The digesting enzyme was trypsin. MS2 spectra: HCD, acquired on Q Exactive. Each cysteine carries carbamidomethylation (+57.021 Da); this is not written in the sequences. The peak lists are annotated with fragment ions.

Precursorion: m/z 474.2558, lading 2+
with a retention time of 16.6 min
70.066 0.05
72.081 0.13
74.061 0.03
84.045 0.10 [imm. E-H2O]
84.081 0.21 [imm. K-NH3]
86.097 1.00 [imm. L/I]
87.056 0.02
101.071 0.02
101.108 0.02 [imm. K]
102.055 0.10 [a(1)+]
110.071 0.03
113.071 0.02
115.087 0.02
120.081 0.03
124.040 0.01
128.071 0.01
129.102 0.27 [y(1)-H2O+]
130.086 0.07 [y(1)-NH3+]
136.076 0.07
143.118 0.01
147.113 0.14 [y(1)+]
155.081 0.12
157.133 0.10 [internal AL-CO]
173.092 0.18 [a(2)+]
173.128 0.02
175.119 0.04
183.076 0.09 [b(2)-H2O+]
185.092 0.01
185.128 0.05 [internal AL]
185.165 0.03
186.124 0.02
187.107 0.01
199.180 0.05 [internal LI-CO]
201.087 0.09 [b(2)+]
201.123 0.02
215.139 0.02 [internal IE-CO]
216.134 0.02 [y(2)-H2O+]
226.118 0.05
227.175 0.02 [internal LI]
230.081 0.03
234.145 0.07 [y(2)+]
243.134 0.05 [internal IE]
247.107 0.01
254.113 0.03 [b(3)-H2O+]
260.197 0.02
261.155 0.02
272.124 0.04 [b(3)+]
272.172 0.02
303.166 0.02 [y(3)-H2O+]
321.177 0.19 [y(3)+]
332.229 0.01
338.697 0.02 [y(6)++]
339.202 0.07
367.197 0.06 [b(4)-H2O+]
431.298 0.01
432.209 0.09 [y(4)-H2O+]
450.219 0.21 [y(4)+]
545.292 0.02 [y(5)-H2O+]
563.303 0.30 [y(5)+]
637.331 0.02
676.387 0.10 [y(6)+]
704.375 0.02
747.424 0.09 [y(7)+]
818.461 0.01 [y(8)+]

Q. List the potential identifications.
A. EAALIESSK
Est. probability: 0.99

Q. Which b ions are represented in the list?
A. b2 and b3.

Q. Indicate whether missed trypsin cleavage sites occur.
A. None present.

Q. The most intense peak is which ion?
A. The peak at m/z 86.097 is assigned to imm. L/I, which represents the immonium ion of leucine or isoleucine.

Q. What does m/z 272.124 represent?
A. Assignment for m/z 272.124: b(3)+, i.e. the first 3 residues (EAA), charge 1+.